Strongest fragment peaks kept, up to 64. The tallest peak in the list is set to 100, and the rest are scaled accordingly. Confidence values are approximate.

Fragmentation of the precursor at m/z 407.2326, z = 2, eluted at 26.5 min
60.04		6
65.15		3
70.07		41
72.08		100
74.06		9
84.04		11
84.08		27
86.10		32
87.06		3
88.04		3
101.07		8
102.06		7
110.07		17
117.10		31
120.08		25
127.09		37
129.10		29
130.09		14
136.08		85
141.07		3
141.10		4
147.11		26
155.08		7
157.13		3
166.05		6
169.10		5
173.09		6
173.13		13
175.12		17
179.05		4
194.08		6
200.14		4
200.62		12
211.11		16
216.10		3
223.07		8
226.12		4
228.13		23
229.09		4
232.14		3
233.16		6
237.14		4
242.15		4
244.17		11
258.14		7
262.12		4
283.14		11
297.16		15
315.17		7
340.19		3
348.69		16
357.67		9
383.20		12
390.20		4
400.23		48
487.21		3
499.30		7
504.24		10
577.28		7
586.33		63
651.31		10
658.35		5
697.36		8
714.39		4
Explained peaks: 60.04: imm(S), 70.07: imm(P), 72.08: imm(V), 84.04: imm(Q-NH3), 101.07: imm(Q), 141.10: internal-PA-CO, 169.10: internal-PA, 175.12: y1, 200.14: a2, 200.62: y4++, 211.11: b2-NH3, 216.10: internal-QS, 226.12: internal-PAG, 228.13: b2, 232.14: y2, 297.16: b3-H2O, 315.17: b3, 348.69: y7-H2O++, 383.20: y4-NH3, 400.23: y4, 499.30: y5, 586.33: y6, 697.36: y7-NH3, 714.39: y7
Hits:
- VQSVPAGR (99%)
Molecular formula: C34H60N12O11
Theoretical neutral mass: 812.4505 Da
Precursor error: +0.2 ppm
Matched intensity: 46%
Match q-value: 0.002
Source protein: Dynamin-1 (Dnm1, P39053)
Order taken from the database: P5-A6

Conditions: The sample under study is from Mus musculus. Sample conditions: genotype: wild type. Enzyme: trypsin. Note that the data were acquired on Q Exactive Plus with HCD fragmentation.